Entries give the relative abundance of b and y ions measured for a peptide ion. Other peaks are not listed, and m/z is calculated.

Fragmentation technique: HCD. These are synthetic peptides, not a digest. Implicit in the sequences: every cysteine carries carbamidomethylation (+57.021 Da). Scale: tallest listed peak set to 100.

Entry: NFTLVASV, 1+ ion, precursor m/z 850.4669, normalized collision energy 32
205.12/12 [y2]
262.12/100 [b2]
276.16/6 [y3]
363.17/67 [b3]
375.22/4 [y4]
476.25/37 [b4]
575.32/22 [b5]
646.36/8 [b6]
733.39/4 [b7]

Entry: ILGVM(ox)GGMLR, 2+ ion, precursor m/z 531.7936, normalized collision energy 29
175.12/10 [y1]
227.18/31 [b2]
284.20/25 [b3]
288.20/1 [y2]
340.66/14 [y6^2]
383.27/5 [b4]
390.20/6 [y7^2]
418.71/5 [y8^2]
475.25/27 [y9^2]
476.26/2 [y4]
533.29/22 [y5]
680.32/43 [y6]
779.39/6 [y7]
836.41/100 [y8]
949.50/14 [y9]

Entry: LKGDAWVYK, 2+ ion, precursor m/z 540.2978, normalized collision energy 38
147.11/63 [y1]
242.19/10 [b2]
310.18/100 [y2]
409.24/41 [y3]
483.76/19 [y8^2]
595.32/19 [y4]
666.36/26 [y5]
671.35/7 [b6]
770.42/8 [b7]
781.39/6 [y6]
838.41/92 [y7]
966.50/15 [y8]

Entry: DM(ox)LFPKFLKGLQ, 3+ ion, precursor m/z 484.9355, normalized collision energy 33
147.08/72 [y1]
260.16/8 [y2]
263.07/53 [b2]
317.18/4 [y3]
353.22/8 [y6^2]
376.15/20 [b3]
417.27/13 [y7^2]
445.28/29 [y4]
465.79/100 [y8^2]
523.22/6 [b4]
539.33/40 [y9^2]
558.36/32 [y5]
595.87/21 [y10^2]
597.32/3 [b10^2]
669.39/26 [y11^2]
705.43/40 [y6]
833.52/10 [y7]
930.58/23 [y8]

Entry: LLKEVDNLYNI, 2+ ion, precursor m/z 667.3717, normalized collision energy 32
132.10/27 [y1]
227.18/21 [b2]
246.14/100 [y2]
355.27/6 [b3]
406.73/10 [b7^2]
409.21/20 [y3]
463.27/5 [b8^2]
484.31/37 [b4]
522.29/12 [y4]
583.38/34 [b5]
601.82/4 [b10^2]
698.41/28 [b6]
812.45/80 [b7]
925.54/95 [b8]
1088.60/20 [b9]
1107.57/7 [y9]
1202.64/8 [b10]

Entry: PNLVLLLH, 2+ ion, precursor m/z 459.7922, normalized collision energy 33
156.08/100 [y1]
212.10/63 [b2]
269.16/36 [y2]
325.19/26 [b3]
382.24/15 [y3]
424.26/10 [b4]
495.33/22 [y4]
537.34/8 [b5]
594.40/12 [y5]
650.42/4 [b6]
707.48/9 [y6]
821.52/12 [y7]

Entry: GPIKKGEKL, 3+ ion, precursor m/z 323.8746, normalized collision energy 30
132.10/30 [y1]
155.08/75 [b2]
260.20/33 [y2]
268.17/8 [b3]
287.68/8 [y5^2]
351.73/64 [y6^2]
408.27/76 [y7^2]
419.76/17 [b8^2]
446.26/43 [y4]
456.80/13 [y8^2]
524.36/4 [b5]
574.36/100 [y5]
702.45/82 [y6]
815.53/5 [y7]

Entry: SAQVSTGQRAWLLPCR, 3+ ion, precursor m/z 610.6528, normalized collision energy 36
159.08/16 [b2]
175.12/15 [y1]
216.60/1 [y3^2]
287.14/17 [b3]
432.20/27 [y3]
545.29/11 [y4]
600.33/3 [y9^2]
628.84/13 [y10^2]
658.37/10 [y5]
679.36/22 [y11^2]
722.88/100 [y12^2]
772.41/61 [y13^2]
828.42/11 [b15^2]
836.44/19 [y14^2]
844.45/10 [y6]
915.49/10 [y7]

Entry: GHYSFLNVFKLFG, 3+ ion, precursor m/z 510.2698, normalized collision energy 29
223.11/20 [y2]
306.18/5 [y5^2]
336.19/5 [y3]
355.72/12 [y6^2]
410.19/11 [b7^2]
445.18/23 [b4]
459.73/6 [b8^2]
464.29/44 [y4]
592.25/64 [b5]
611.36/100 [y5]
653.85/10 [b11^2]
705.34/38 [b6]
710.42/22 [y6]
819.38/71 [b7]
824.47/17 [y7]
918.45/9 [b8]
1065.52/10 [b9]

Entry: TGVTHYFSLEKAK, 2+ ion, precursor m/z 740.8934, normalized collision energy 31
147.11/45 [y1]
159.08/19 [b2]
218.15/85 [y2]
258.14/45 [b3]
346.24/45 [y3]
359.19/19 [b4]
475.29/18 [y4]
496.25/46 [b5]
561.80/76 [y9^2]
568.27/5 [b10^2]
588.37/11 [y5]
612.32/81 [y10^2]
632.32/10 [b11^2]
659.31/78 [b6]
661.86/23 [y11^2]
667.84/50 [b12^2]
675.40/32 [y6]
690.37/18 [y12^2]
806.38/30 [b7]
822.47/75 [y7]
893.42/17 [b8]
985.54/100 [y8]
1006.50/21 [b9]
1122.59/53 [y9]
1135.54/60 [b10]
1223.64/30 [y10]
1263.64/20 [b11]
1334.67/5 [b12]

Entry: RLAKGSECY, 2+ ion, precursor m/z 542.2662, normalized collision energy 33
182.08/24 [y1]
270.19/7 [b2]
307.19/3 [b6^2]
341.23/36 [b3]
342.11/94 [y2]
371.71/22 [b7^2]
451.73/67 [b8^2]
469.32/35 [b4]
471.15/2 [y3]
526.35/19 [b5]
613.38/20 [b6]
742.42/100 [b7]
743.30/5 [y6]
814.34/5 [y7]
902.45/9 [b8]
927.42/3 [y8]

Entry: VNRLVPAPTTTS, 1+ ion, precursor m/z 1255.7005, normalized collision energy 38
207.10/5 [y2]
214.12/39 [b2]
308.15/8 [y3]
370.22/100 [b3]
409.19/5 [y4]
483.30/47 [b4]
506.25/77 [y5]
577.28/8 [y6]
582.37/37 [b5]
674.34/35 [y7]
750.46/15 [b7]
1042.59/8 [y10]
1150.66/6 [b11]
1156.63/5 [y11]

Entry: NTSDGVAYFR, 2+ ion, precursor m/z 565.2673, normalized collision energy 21
175.12/4 [y1]
216.10/76 [b2]
303.13/3 [b3]
322.19/10 [y2]
418.16/8 [b4]
457.72/1 [y8^2]
475.18/3 [b5]
485.25/15 [y3]
508.25/14 [y9^2]
574.25/8 [b6]
645.28/3 [b7]
655.36/7 [y5]
712.38/24 [y6]
827.40/32 [y7]
914.44/100 [y8]
1015.48/1 [y9]

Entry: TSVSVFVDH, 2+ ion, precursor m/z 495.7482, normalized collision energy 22
156.08/8 [y1]
189.09/54 [b2]
271.10/9 [y2]
288.16/13 [b3]
370.17/7 [y3]
375.19/11 [b4]
401.71/26 [y7^2]
474.26/6 [b5]
517.24/48 [y4]
616.31/27 [y5]
621.32/3 [b6]
703.34/100 [y6]
802.41/55 [y7]
889.44/9 [y8]